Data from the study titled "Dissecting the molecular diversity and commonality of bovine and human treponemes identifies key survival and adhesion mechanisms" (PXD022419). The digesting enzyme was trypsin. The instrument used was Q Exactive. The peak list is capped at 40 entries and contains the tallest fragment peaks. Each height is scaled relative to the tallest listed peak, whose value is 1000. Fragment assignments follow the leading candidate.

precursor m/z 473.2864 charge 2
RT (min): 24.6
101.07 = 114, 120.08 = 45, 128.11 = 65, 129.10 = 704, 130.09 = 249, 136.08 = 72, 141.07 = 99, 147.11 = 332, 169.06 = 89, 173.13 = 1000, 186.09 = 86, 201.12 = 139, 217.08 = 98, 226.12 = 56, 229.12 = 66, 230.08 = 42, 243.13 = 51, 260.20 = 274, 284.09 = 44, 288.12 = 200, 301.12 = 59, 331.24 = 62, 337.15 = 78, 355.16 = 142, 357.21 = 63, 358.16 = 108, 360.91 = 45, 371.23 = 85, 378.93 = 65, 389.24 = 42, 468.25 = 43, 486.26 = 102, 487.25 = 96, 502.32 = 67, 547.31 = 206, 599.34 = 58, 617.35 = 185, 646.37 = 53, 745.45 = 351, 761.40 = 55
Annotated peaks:
129.10	y1-H2O
130.09	y1-NH3
147.11	y1
173.13	a2
201.12	b2
229.12	DI internal
243.13	IE internal
260.20	y2
357.21	KDI internal
358.16	DIE internal
371.23	y3-H2O
389.24	y3
486.26	KDIE internal
502.32	y4
599.34	y5-H2O
617.35	y5
745.45	y6
Putative IDs:
- TVKDIELK: secure
Modified residues: none
Monoisotopic mass: 944.5542 Da
Precursor error: +4.2 ppm
Share of listed intensity explained: 67%
Bonds covered: 6 of 7
From protein: Phosphoglycerate kinase (pgk, A0A0B7GTT2)
Order not shown by the fragments: T1-V2
Likely co-fragmented peptide: ANDVSEAIK (2+), giving b2 186.09, b3 301.12, y3 331.24, y5 547.31, y6 646.37, y7 761.40